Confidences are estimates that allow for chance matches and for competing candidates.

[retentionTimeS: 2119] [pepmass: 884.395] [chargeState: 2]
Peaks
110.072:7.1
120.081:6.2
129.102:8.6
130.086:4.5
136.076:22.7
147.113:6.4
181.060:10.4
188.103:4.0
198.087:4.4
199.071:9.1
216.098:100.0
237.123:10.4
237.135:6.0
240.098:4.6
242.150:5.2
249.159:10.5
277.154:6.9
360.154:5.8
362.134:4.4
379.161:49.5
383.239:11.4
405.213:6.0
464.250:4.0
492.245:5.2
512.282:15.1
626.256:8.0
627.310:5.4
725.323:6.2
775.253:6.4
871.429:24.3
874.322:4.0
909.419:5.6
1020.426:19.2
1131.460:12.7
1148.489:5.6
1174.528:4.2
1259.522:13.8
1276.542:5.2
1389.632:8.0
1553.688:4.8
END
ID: SQYLQQC[Methylthio]PFDEHVK
Confidence: 99%
Formula: C77H114N20O24S2
Theoretical neutral mass: 1766.7756 Da
Protein: Albumin (ALB, P02769)
Cleavage: one end was not made by the enzyme
Peak assignments:
110.072: imm. H
120.081: imm. F
129.102: y1-H2O
130.086: y1-NH3
136.076: imm. Y
147.113: y1
188.103: a2
198.087: b2-H2O
199.071: b2-NH3
216.098: b2
237.135: internal HV
242.150: internal LQ
249.159: internal YL-CO
277.154: internal YL
360.154: internal PFD
362.134: b3-NH3
379.161: b3
383.239: y3
405.213: internal QYL
464.250: a4
492.245: b4
512.282: y4
626.256: internal PFDEH
627.310: y5
725.323: internal PFDEHV
871.429: y7
1020.426: y8
1131.460: y9-NH3
1148.489: y9
1259.522: y10-NH3
1276.542: y10
1389.632: y11

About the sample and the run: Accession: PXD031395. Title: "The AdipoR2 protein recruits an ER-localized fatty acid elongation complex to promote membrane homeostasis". The study covers Caenorhabditis elegans and Homo sapiens. Sample conditions: strain: HEK293; material: cells; genotype: HA::AdipoR2 stable expression; extract: anti-HA immunoprecipitate; method: Q Exactive HF, HCD. The enzyme used for digestion was trypsin. The data were collected using HCD fragmentation.